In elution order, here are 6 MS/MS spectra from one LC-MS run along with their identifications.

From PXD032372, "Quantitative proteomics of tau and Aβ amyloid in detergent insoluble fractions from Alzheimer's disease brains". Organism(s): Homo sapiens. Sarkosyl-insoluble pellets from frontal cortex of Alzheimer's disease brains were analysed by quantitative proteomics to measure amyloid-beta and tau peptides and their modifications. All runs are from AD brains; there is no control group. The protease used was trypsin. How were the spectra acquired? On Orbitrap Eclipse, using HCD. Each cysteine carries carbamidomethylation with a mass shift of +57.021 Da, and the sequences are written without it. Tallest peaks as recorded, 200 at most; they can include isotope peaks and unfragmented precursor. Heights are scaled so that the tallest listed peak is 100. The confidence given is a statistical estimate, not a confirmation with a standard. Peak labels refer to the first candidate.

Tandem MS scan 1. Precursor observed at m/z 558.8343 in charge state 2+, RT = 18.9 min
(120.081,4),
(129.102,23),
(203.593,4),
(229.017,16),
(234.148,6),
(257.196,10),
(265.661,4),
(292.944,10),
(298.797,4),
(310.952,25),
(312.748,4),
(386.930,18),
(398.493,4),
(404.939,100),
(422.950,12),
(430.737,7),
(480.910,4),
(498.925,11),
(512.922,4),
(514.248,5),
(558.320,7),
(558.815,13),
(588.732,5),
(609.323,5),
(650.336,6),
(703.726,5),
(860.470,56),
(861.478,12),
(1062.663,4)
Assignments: 129.102 y1-H2O, 234.148 y2, 257.196 b2, 430.737 y8^2+, 514.248 PISDT internal, 650.336 y6, 860.470 y8, 861.478 y8 isotope
Interpretation: KKPISDTISK
Chance of being right: 90%
Alternative assignments: n/a

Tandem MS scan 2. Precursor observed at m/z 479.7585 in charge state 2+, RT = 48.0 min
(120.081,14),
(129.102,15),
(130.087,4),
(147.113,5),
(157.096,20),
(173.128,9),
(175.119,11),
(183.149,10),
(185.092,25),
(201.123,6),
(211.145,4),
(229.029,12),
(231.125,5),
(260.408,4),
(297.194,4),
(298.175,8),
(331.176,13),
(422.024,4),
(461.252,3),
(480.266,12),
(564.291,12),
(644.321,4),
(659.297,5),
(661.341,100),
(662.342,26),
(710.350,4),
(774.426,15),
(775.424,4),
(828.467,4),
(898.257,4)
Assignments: 120.081 F immonium, 157.096 a2, 175.119 y1, 183.149 PL-CO internal, 185.092 b2, 211.145 PL internal, 298.175 b3, 331.176 y5^2+, 564.291 y4, 644.321 y5-NH3, 661.341 y5, 662.342 y5 isotope, 774.426 y6, 775.424 y6 isotope
Interpretation: SPLPFQNR
Chance of being right: 98%
Alternative assignments: n/a

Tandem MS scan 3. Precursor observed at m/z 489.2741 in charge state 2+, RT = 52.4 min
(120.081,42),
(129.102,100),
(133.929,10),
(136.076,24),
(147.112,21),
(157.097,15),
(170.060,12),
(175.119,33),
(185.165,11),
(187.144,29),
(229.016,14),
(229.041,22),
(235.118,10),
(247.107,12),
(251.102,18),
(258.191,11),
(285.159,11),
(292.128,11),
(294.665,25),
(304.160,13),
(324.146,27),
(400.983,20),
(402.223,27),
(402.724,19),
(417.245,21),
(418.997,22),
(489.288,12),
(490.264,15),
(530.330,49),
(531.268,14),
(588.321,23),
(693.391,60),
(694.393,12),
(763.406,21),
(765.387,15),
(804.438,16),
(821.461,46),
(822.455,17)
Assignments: 129.102 a2, 136.076 Y immonium, 157.097 b2, 175.119 y1, 285.159 b3, 292.128 QY internal, 304.160 y2, 402.223 y6-H2O^2+, 402.724 y6-H2O^2+ isotope, 417.245 y3, 530.330 y4, 693.391 y5, 694.393 y5 isotope, 804.438 y6-NH3, 821.461 y6
Interpretation: GVQYLIER
Chance of being right: 99%
Alternative assignments: n/a

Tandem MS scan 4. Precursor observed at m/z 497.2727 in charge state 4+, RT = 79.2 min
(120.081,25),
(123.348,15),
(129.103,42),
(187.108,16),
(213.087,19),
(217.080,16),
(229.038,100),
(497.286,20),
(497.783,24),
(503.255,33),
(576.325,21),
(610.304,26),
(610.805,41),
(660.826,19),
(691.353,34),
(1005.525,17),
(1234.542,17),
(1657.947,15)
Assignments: 503.255 y8^2+, 576.325 y4, 610.304 y10^2+, 660.826 y11^2+, 691.353 y5, 1005.525 y8
Interpretation: VKIPDLTDVNSIDKWSR
Chance of being right: 90%
Alternative assignments: n/a

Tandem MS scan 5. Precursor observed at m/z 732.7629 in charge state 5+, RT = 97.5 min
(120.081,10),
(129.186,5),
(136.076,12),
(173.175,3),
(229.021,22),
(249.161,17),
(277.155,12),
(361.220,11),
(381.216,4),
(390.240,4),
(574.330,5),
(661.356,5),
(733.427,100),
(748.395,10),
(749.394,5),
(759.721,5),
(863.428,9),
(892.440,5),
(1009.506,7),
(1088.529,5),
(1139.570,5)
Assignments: 120.081 F immonium, 136.076 Y immonium, 249.161 a2, 277.155 b2, 361.220 y3, 390.240 b3, 574.330 y5, 661.356 y6, 748.395 y7, 749.394 y7 isotope, 863.428 y8, 892.440 y24^3+
Interpretation: LYLVFPHDSSALSNSFHHLQLFDQDSSNVVSR
Chance of being right: 90%
Alternative assignments: n/a

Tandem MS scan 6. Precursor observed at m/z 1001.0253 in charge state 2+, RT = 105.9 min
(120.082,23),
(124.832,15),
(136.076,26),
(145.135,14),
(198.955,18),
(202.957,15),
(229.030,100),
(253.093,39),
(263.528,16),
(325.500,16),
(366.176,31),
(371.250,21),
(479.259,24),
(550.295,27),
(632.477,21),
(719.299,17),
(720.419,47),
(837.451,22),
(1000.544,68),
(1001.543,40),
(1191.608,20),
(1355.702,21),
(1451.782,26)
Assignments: 136.076 Y immonium, 253.093 b2, 366.176 b3, 479.259 b4, 550.295 b5
Interpretation: HDIIAWVNDIVSLNYTK
Chance of being right: 90%
Alternative assignments: n/a